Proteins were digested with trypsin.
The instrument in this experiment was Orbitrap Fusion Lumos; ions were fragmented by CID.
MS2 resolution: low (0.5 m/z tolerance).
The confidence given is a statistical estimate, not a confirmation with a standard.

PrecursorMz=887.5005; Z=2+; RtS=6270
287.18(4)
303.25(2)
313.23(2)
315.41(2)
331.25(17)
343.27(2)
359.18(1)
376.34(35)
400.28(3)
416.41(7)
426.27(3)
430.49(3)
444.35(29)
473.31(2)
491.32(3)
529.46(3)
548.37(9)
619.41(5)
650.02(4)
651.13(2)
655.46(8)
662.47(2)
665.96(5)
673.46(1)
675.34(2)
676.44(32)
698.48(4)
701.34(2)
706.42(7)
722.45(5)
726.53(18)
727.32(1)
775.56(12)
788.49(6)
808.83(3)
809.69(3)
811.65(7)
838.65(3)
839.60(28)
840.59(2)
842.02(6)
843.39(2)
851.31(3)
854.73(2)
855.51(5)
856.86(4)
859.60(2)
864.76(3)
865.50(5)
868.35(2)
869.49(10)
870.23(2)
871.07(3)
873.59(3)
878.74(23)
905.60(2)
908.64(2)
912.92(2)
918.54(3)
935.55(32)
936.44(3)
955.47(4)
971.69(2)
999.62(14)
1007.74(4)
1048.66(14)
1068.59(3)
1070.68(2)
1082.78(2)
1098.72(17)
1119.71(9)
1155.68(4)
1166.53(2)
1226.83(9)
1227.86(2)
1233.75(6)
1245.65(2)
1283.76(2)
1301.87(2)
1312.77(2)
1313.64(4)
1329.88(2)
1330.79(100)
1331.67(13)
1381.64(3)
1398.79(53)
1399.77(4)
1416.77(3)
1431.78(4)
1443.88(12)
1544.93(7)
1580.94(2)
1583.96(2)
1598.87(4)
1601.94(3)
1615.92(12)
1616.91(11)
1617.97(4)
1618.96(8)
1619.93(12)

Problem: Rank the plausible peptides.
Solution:
  (tmt)-TLPNAIC(cam)VGAGDK(tmt) - 99%

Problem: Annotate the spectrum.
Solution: 303.25: a1, 331.25: b1, 376.34: y1, 416.41: a2, 426.27: b2-H2O, 444.35: b2, 473.31: y2-H2O, 491.32: y2, 548.37: y3, 619.41: y4, 655.46: b4, 665.96: y11 2+, 676.44: y5, 698.48: a5, 722.45: y12 2+, 726.53: b5, 775.56: y6, 811.65: a6, 839.60: b6, 840.59: b6 isotope, 878.74: precursor-H2O 2+, 918.54: y7-NH3, 935.55: y7, 936.44: y7 isotope, 999.62: b7, 1048.66: y8, 1098.72: b8, 1119.71: y9, 1155.68: b9, 1226.83: b10, 1227.86: b10 isotope, 1233.75: y10, 1283.76: b11, 1312.77: y11-H2O, 1330.79: y11, 1331.67: y11 isotope, 1398.79: b12, 1399.77: b12 isotope, 1443.88: y12

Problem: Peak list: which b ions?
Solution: b1, b2, b4, b5, b6, b7, b8, b9, b10, b11 and b12.